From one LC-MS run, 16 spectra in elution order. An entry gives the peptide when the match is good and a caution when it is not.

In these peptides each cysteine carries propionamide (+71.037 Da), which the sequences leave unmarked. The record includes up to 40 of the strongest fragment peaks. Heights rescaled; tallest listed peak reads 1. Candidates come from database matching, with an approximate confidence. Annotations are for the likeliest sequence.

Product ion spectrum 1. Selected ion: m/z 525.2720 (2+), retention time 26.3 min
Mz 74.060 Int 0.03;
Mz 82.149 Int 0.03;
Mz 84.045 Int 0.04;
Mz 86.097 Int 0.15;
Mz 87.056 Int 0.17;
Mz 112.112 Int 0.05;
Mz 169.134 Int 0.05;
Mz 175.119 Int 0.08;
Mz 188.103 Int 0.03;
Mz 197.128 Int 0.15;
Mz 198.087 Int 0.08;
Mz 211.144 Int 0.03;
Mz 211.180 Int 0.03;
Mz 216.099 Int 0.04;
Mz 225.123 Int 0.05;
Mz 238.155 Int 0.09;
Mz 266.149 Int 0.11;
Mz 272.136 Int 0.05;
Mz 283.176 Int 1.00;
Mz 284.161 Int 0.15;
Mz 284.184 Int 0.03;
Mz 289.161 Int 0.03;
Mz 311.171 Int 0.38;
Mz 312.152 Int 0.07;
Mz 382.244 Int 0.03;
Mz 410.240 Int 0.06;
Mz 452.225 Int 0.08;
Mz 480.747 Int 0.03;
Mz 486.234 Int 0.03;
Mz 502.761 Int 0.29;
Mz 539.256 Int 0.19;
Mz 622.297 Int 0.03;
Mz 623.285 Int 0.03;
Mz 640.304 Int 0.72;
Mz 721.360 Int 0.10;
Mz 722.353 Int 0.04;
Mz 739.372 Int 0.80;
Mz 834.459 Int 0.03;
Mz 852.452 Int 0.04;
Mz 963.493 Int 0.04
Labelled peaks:
74.060	Imm-T
86.097	Imm-L/I
87.056	a1
169.134	T(-h2o)I-CO internal
175.119	y1
197.128	T(-h2o)I internal
198.087	b2
272.136	y2-NH3
283.176	a3
289.161	y2
311.171	b3
382.244	a4
410.240	b4
452.225	y3
539.256	y4
622.297	y5-H2O
640.304	y5
721.360	y6-H2O
739.372	y6
852.452	y7
Likeliest peptide: NT(-h2o)IVTSYNR (probable, 85%) or another sequence or form (unlikely, 15%)
Calculated monoisotopic mass: 1048.5302 Da

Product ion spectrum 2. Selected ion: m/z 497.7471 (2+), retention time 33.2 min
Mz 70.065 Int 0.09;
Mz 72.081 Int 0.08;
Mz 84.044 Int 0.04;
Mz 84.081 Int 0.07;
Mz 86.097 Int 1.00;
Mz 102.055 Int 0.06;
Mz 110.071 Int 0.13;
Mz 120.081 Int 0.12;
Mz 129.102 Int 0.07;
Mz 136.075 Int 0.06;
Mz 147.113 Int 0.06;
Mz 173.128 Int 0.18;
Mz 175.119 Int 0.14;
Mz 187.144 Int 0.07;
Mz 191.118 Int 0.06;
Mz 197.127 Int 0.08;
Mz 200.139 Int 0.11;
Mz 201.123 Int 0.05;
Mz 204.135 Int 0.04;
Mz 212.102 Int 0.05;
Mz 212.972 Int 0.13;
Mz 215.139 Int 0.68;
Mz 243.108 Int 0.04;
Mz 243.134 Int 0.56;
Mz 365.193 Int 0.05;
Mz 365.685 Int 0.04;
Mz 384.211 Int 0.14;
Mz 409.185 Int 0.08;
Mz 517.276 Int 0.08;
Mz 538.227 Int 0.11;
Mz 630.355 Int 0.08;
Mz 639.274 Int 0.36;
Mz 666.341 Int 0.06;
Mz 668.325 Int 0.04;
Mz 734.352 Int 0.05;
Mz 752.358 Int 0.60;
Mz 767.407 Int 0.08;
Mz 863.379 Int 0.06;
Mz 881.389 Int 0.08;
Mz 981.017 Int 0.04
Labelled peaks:
84.044	Imm-E-H2O
86.097	Imm-L/I
102.055	Imm-E
175.119	y1
215.139	a2
243.134	b2
409.185	y3
538.227	y4
639.274	y5
734.352	y6-H2O
752.358	y6
Likeliest peptide: LELTEM(diox)AR (probable, 90%)
Calculated monoisotopic mass: 993.4801 Da

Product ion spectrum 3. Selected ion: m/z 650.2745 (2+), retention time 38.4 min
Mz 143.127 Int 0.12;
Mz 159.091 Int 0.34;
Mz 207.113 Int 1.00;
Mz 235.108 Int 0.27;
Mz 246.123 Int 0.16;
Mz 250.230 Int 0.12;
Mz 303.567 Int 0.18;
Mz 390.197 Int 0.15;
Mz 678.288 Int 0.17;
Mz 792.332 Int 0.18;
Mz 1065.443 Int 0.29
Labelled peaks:
159.091	Imm-W
207.113	a2
235.108	b2
390.197	y4
678.288	y6
792.332	y7
1065.443	y9
Likeliest peptide: SFSWNNCDAGK (probable, 90%)
Calculated monoisotopic mass: 1298.5350 Da

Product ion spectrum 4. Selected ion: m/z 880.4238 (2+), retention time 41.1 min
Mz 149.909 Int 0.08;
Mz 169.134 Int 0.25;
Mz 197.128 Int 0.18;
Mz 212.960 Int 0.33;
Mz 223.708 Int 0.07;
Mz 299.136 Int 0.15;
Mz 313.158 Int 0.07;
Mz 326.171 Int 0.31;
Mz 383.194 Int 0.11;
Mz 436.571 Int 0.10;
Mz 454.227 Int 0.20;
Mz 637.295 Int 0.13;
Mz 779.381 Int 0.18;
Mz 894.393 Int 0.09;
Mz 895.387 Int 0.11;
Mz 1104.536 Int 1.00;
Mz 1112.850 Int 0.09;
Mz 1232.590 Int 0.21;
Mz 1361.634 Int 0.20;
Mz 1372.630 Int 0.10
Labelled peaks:
169.134	PV-CO internal
197.128	PV internal
299.136	b3
326.171	PVE internal
383.194	PVEG internal
454.227	PVEGA internal
637.295	b7-H2O
779.381	y15++
894.393	y8
1104.536	y10
1232.590	y12
1361.634	y13
Likeliest peptide: NSPVEGAPLSGQDMTQK via the M+1 peak (probable, 90%)
Calculated monoisotopic mass: 1757.8254 Da

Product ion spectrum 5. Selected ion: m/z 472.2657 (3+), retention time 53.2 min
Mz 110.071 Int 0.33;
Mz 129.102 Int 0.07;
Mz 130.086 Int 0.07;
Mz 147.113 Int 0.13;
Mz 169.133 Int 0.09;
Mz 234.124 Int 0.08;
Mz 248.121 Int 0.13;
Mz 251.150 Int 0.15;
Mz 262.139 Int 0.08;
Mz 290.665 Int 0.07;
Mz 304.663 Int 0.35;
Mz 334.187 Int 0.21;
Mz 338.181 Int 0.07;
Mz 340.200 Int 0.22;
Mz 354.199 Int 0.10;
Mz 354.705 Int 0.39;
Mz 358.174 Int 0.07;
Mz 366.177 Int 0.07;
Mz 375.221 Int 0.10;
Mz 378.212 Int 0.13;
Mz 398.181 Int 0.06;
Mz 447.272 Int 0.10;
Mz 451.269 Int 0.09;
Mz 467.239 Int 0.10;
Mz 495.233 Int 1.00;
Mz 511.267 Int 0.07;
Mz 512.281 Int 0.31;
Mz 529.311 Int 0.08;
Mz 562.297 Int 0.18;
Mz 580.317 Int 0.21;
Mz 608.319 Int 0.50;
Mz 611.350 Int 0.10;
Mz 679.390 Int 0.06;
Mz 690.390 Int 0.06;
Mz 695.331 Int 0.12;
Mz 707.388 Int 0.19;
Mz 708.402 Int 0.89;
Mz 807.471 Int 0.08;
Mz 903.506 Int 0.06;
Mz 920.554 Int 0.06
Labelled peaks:
110.071	Imm-H
129.102	y1-H2O
130.086	y1-NH3
147.113	y1
248.121	b4++
251.150	HL internal
262.139	y2
304.663	b5++
334.187	PVH internal
354.199	b6++
354.705	y6++
358.174	b3
366.177	HLD internal
375.221	y3
398.181	PYH internal
447.272	HLVP internal
467.239	a4
495.233	b4
511.267	PYHL internal
512.281	y4
529.311	y9++
562.297	PVHLD internal
608.319	b5
611.350	y5
679.390	a6
690.390	y6-H2O
707.388	b6
708.402	y6
807.471	y7
903.506	b8
920.554	y8
Likeliest peptide: PPYHLVPVHLDK (confident, 99%)
Calculated monoisotopic mass: 1413.7769 Da

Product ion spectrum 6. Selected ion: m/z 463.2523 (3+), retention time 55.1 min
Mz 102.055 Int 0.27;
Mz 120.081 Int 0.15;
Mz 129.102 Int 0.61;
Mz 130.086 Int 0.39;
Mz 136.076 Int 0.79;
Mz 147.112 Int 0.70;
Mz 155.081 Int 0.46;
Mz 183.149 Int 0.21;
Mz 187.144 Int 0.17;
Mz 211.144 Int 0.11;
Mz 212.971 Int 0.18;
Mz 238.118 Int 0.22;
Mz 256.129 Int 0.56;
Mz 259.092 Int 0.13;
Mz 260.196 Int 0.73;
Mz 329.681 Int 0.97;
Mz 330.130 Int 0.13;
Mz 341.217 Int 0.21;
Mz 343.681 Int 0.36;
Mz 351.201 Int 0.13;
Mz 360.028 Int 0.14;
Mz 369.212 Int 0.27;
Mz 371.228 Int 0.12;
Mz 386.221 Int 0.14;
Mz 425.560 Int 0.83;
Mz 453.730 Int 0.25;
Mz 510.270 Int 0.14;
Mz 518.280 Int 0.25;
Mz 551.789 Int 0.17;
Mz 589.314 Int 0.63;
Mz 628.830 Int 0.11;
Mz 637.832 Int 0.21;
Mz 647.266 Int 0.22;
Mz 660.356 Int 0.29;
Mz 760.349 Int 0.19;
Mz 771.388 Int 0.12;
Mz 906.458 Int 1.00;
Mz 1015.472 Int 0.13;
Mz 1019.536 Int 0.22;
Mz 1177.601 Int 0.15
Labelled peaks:
102.055	Imm-E
129.102	y1-H2O
130.086	y1-NH3
136.076	Imm-Y
147.112	y1
155.081	PG internal
183.149	a2
211.144	b2
238.118	PGT-H2O internal
256.129	PGT internal
259.092	EE internal
260.196	y2
330.130	AEE internal
341.217	a4
351.201	b4-H2O
369.212	b4
371.228	y3-H2O
425.560	y12+++
453.730	y8++
510.270	y9++
518.280	y4
551.789	y10-H2O++
589.314	y5
628.830	y12-H2O++
637.832	y12++
660.356	y6
906.458	y8
1019.536	y9
1177.601	y11
Likeliest peptide: LPGTIYT(-h2o)AAEEIK (probable, 90%)
Calculated monoisotopic mass: 1386.7395 Da

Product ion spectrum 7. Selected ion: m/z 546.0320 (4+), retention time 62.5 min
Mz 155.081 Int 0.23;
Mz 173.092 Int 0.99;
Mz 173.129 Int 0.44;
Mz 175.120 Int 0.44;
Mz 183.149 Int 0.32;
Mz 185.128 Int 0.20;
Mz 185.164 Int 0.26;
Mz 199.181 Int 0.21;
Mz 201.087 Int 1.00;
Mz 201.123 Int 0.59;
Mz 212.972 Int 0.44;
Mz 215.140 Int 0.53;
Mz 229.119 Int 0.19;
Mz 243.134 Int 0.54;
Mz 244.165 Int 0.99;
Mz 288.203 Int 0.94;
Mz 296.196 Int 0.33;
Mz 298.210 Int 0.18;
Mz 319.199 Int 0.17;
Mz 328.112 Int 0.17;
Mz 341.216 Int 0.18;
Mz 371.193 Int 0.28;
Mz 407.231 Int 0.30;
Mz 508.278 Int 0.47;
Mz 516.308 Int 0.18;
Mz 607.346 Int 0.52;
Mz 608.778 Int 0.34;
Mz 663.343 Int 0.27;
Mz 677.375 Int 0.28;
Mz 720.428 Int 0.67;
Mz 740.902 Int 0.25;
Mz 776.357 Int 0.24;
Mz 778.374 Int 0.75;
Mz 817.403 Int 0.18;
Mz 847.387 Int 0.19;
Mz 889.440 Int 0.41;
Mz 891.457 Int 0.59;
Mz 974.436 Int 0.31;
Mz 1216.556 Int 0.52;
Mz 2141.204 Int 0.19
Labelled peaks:
215.140	a2
243.134	b2
244.165	y2
328.112	PDD internal
371.193	b3
407.231	y3
508.278	y4
607.346	y5
608.778	b10++
720.428	y6
778.374	b13-H2O++
889.440	b7
1216.556	b10
Likeliest peptide: IEQFQSRPDDIMIVTYPK via the M+1 peak (confident, 99%)
Calculated monoisotopic mass: 2179.0983 Da

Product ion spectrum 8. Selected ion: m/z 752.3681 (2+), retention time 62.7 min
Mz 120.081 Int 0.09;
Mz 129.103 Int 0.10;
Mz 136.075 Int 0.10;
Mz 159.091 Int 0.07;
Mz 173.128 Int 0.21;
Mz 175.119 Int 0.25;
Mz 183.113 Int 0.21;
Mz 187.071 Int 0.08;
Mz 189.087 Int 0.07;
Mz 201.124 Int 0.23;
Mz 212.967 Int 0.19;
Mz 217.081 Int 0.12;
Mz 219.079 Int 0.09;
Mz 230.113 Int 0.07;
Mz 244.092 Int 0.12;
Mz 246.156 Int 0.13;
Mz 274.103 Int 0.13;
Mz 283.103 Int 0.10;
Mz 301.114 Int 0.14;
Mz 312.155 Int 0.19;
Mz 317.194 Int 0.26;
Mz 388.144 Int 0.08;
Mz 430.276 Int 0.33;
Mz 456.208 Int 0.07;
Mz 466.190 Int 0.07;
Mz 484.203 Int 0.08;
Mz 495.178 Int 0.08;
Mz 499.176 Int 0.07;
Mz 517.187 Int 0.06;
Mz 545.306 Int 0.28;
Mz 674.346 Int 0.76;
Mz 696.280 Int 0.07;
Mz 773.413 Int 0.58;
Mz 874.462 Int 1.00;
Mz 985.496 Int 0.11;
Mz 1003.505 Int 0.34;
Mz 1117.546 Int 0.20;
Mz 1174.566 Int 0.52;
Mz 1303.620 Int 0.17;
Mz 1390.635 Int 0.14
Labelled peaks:
173.128	a2
175.119	y1
183.113	b2-H2O
187.071	EG internal
189.087	SE-CO internal
201.124	b2
217.081	SE internal
244.092	NE internal
246.156	y2
274.103	SEG internal
283.103	EGN-H2O internal
301.114	EGN internal
312.155	b3-H2O
317.194	y3
388.144	SEGN internal
430.276	y4
484.203	b5-NH3
545.306	y5
674.346	y6
773.413	y7
874.462	y8
985.496	y9-H2O
1003.505	y9
1117.546	y10
1174.566	y11
1303.620	y12
1390.635	y13
Likeliest peptide: ISEGNETVEDIAAR (confident, 99%)
Calculated monoisotopic mass: 1502.7213 Da

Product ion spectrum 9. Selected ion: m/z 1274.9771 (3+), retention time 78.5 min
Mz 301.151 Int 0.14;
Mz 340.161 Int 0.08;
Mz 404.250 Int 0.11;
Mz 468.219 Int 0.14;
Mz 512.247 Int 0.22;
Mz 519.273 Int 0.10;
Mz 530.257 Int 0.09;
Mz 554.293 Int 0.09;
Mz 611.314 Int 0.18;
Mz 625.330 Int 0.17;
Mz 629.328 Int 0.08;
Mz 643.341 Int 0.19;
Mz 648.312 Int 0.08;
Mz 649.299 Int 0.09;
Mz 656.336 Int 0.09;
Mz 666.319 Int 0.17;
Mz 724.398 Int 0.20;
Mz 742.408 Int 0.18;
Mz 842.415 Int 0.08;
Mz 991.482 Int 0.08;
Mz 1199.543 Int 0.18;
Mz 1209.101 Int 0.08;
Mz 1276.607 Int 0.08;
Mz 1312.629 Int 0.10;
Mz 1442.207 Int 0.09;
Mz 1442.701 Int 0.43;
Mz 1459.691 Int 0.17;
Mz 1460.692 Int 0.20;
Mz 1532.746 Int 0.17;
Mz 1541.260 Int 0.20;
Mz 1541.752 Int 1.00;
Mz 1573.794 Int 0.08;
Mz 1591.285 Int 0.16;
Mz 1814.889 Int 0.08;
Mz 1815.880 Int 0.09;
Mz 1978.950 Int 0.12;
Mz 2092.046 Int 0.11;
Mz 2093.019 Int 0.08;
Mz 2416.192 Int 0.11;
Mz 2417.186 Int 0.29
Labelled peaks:
301.151	ATQ internal
340.161	PNQ internal
404.250	y4
468.219	PNQQ internal
519.273	y5
554.293	b6-H2O
625.330	b7-H2O
643.341	b7
656.336	y6
666.319	PTPNQQ internal
724.398	b8-H2O
742.408	b8
842.415	y7
1199.543	y10
1312.629	y11
1442.207	y24++
1459.691	y12
1460.692	y12 13C
1532.746	y26-NH3++
1541.260	y26++
1814.889	y15
1815.880	y15 13C
2416.192	y20
2417.186	y20 13C
Likeliest peptide: LSAATQAVPTPNQQPEVLYNQIFINNEWHDAVSK (probable, 90%)
Calculated monoisotopic mass: 3821.9013 Da

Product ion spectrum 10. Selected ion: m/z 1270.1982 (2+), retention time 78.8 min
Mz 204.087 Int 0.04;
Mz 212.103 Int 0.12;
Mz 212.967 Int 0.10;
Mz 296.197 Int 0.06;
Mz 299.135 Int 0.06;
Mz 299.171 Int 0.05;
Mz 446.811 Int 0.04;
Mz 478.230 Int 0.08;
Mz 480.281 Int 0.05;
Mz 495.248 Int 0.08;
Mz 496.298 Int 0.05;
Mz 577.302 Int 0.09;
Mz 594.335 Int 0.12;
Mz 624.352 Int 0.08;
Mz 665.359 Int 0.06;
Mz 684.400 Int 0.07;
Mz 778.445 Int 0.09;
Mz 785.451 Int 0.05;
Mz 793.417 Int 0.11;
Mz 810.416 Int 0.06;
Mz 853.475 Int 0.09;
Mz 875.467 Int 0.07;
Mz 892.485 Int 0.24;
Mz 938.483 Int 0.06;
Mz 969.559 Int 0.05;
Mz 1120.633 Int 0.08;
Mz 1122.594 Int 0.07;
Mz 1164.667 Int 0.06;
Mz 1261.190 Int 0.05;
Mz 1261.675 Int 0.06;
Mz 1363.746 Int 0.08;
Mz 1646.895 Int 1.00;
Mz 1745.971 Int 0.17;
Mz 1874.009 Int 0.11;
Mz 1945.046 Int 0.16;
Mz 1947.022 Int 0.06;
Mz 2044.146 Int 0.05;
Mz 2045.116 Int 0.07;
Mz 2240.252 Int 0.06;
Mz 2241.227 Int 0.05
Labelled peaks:
212.103	b2
296.197	PVV internal
299.135	b3
299.171	VAQ internal
478.230	b5-NH3
480.281	PSPVV internal
495.248	b5
496.298	y4
577.302	b6-NH3
594.335	b6
624.352	y6
665.359	b7
793.417	b8
810.416	y8
875.467	b9-NH3
892.485	b9
938.483	y9
1120.633	y22++
1122.594	y11
1261.190	prec-NH3++
1363.746	y13
1646.895	y16
1745.971	y17
1874.009	y18
1945.046	y19
2044.146	y20
2240.252	y22
Likeliest peptide: NPSPVVAQVPSVLQALQGEGALAHR via the M+1 peak (confident, 99%)
Calculated monoisotopic mass: 2537.3714 Da

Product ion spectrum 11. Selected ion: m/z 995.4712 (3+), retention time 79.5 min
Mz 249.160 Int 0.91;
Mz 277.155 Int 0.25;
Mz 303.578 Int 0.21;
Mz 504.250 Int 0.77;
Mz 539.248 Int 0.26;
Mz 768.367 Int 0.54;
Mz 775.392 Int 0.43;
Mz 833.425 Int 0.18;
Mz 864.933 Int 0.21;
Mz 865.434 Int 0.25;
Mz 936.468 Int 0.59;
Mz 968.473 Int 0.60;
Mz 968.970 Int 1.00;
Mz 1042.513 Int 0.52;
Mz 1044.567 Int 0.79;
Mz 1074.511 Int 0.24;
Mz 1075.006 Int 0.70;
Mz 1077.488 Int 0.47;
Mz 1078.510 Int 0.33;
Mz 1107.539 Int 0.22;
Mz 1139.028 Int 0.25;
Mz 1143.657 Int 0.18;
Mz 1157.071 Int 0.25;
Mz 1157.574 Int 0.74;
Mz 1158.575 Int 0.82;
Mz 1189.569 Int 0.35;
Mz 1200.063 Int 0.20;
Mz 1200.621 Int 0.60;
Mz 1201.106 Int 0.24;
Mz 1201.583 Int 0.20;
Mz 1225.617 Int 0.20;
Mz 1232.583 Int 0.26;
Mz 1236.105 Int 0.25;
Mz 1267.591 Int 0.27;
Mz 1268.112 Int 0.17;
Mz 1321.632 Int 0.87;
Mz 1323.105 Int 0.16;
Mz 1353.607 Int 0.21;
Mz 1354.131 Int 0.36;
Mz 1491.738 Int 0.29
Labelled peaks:
249.160	a2
277.155	b2
539.248	y9++
768.367	y6
936.468	y16-CH4SO++
968.473	y16++
968.970	y16++ 13C
1042.513	y18-CH4SO++
1074.511	y18++
1075.006	y18++ 13C
1077.488	y9
1139.028	y19++
1189.569	b21++
1267.591	y22++
1321.632	y24-CH4SO++
1353.607	y24++
Likeliest peptide: YLGDASVEPDPLRM(ox)PTFPPDYGFPER via the M+2 peak (probable, 85%) or another sequence or form (unlikely, 15%)
Calculated monoisotopic mass: 2981.3906 Da

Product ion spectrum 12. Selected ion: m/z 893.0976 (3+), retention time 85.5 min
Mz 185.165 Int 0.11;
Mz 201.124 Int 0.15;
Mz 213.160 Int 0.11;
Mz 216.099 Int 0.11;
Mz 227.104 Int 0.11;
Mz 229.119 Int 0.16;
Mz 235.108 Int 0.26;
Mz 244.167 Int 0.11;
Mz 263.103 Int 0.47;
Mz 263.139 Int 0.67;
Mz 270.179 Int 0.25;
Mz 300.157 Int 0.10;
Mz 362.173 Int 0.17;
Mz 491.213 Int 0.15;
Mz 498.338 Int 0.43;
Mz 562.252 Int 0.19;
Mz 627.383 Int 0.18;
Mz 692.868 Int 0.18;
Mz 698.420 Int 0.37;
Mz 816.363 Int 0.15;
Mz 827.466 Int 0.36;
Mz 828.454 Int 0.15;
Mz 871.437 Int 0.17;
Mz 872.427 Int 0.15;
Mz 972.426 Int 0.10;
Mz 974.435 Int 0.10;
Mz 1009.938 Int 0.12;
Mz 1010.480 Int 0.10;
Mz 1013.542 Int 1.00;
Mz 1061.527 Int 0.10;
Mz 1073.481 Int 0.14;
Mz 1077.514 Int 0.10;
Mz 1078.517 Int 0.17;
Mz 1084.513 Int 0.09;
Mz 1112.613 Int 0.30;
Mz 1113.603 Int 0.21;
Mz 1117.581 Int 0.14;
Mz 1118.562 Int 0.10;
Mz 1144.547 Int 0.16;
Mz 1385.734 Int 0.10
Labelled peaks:
201.124	VE-CO internal
216.099	SQ internal
227.104	EP internal
229.119	VE internal
235.108	a2
263.103	b2
300.157	VEA internal
362.173	b3
491.213	b4
498.338	y4
562.252	b5
627.383	y5
698.420	y6
827.466	y7
1013.542	y8
1112.613	y9
Likeliest peptide: DFVEAPSQM(ox)LENWVWEAEPLLR via the M+2 peak (possible, 60%) or DFVEAPSQM(ox)LEN(deam)WVWEAEPLLR via the M+1 peak (unlikely, 15%) or DFVEAPSQMLENW(ox)VWEAEPLLR via the M+2 peak (unlikely, 5%) or another sequence or form (unlikely, 20%)

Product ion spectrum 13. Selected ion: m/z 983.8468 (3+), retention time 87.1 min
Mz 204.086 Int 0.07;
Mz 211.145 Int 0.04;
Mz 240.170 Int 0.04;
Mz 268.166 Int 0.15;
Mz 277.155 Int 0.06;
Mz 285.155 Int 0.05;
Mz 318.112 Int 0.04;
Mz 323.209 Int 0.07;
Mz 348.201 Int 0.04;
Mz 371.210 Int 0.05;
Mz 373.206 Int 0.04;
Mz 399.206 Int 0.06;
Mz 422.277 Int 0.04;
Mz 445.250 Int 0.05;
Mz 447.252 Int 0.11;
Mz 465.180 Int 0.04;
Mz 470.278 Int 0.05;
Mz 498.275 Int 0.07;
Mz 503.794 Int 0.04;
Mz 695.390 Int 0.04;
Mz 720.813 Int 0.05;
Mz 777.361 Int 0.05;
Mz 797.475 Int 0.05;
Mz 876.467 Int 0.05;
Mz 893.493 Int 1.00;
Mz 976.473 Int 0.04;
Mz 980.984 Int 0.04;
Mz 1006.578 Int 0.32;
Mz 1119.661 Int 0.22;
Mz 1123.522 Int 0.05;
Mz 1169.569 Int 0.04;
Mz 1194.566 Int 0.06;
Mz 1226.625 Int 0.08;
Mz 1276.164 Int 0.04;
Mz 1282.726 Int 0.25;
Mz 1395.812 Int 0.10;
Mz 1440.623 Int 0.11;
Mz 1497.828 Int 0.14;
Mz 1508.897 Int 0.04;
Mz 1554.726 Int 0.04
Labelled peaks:
211.145	PL internal
240.170	a3
268.166	b3
277.155	LY internal
318.112	AMD internal
348.201	y6++
371.210	a4
399.206	b4
445.250	y4
447.252	y8++
465.180	FAMD internal
470.278	a5
498.275	b5
503.794	y9++
695.390	y6
876.467	y8-NH3
893.493	y8
1006.578	y9
1119.661	y10
1123.522	b10
1194.566	b11
1282.726	y11
1395.812	y12
1440.623	b13
1508.897	y13
Likeliest peptide: GPLMVNSNYFAMDLLYIIPTHIQAAR via the M+1 peak (confident, 98%)
Calculated monoisotopic mass: 2947.5088 Da

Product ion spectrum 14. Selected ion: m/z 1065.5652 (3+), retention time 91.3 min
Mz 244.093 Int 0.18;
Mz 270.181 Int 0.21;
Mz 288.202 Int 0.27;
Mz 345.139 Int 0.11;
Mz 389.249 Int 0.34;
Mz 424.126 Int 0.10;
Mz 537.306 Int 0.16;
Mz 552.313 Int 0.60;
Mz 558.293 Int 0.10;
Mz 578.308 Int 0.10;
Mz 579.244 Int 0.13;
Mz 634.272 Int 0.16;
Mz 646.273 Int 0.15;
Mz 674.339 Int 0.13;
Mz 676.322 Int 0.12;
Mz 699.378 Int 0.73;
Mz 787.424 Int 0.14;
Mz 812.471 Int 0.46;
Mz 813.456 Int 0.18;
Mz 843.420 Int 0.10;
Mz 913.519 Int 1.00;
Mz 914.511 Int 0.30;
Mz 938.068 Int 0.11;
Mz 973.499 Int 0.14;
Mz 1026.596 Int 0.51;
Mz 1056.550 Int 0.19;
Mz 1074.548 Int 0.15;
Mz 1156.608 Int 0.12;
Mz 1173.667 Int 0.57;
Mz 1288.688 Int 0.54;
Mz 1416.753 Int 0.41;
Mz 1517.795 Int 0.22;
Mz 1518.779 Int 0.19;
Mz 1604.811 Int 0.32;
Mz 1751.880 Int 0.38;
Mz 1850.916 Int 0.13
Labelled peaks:
244.093	QD internal
270.181	b3
288.202	y2
345.139	TQD internal
389.249	y3
537.306	b6-H2O
552.313	y4
699.378	y5
812.471	y6
913.519	y7
1026.596	y8
1173.667	y9
1288.688	y10
1416.753	y11
1517.795	y12
1604.811	y13
1751.880	y14
Likeliest peptide: GVIPSTLGFALADTVFSTQDFLTLFYTLR via the M+1 peak (confident, 99%)
Calculated monoisotopic mass: 3192.6747 Da

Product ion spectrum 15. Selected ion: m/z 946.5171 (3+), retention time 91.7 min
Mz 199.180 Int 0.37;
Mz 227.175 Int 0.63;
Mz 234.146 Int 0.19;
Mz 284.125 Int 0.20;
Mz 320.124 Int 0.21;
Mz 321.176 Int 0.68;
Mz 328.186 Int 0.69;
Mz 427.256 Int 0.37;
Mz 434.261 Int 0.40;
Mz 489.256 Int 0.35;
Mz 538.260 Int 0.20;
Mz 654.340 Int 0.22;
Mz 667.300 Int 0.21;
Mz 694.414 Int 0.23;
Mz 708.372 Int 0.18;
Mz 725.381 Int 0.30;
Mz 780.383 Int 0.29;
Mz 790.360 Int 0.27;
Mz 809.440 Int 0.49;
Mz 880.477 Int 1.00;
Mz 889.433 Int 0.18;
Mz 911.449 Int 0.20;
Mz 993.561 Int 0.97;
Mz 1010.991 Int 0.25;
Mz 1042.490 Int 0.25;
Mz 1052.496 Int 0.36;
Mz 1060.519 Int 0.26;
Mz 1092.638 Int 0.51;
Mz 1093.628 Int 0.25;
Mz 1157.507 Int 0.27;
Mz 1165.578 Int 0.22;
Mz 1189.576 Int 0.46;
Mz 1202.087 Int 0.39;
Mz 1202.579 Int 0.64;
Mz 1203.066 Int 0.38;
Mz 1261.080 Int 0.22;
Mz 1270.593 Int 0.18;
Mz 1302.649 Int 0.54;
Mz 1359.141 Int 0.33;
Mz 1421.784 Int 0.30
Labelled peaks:
199.180	LI-CO internal
227.175	LI internal
234.146	y2
321.176	y3
328.186	b3
427.256	b4
434.261	y4
694.414	y6
809.440	y7
880.477	y8
993.561	y9
1060.519	b10
1092.638	y10
1189.576	b11
1302.649	b12
1421.784	y13
Likeliest peptide: VDIVLDNSGFELITDLVLADFLLSSK via the M+1 peak (confident, 99%)
Calculated monoisotopic mass: 2835.5157 Da

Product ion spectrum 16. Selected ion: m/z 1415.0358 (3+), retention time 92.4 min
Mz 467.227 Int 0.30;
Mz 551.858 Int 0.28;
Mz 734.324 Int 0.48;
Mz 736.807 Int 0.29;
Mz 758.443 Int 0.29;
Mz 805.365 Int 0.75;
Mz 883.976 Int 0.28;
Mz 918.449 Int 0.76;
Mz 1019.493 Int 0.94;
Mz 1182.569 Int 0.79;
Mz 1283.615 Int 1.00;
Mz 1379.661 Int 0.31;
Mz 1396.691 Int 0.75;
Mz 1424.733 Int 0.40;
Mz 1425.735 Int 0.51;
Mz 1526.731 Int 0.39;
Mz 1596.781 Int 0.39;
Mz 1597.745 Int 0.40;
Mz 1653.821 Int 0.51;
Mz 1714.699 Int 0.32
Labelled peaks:
467.227	b4
734.324	y6
805.365	y7
918.449	y8
1019.493	y9
1182.569	y10
1283.615	y11
1379.661	y12-NH3
1396.691	y12
1424.733	b13
1425.735	b13 13C
1596.781	y14
1653.821	b30-NH3++
Likeliest peptide: HTDLPVSVFESVIDIINGEATM(ox)LFAELTYTLATEEAER via the M+2 peak (likely, 65%) or HTDLPVSVFESVIDIIN(deam)GEATM(ox)LFAELTYTLATEEAER via the M+1 peak (unlikely, 25%)
The 1 Da shift has two readings: isotope or deamidation.

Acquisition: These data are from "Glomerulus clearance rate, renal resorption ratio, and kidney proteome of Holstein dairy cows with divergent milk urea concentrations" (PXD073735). This one is from Bos taurus. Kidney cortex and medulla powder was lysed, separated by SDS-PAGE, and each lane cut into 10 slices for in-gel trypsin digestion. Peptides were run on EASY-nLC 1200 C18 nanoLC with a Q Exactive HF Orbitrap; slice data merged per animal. Sample conditions: strain: German Holstein; material: kidney cortex and medulla; medium: total mixed ration, 15% crude protein. The protease used was trypsin. Data acquired on Q Exactive HF.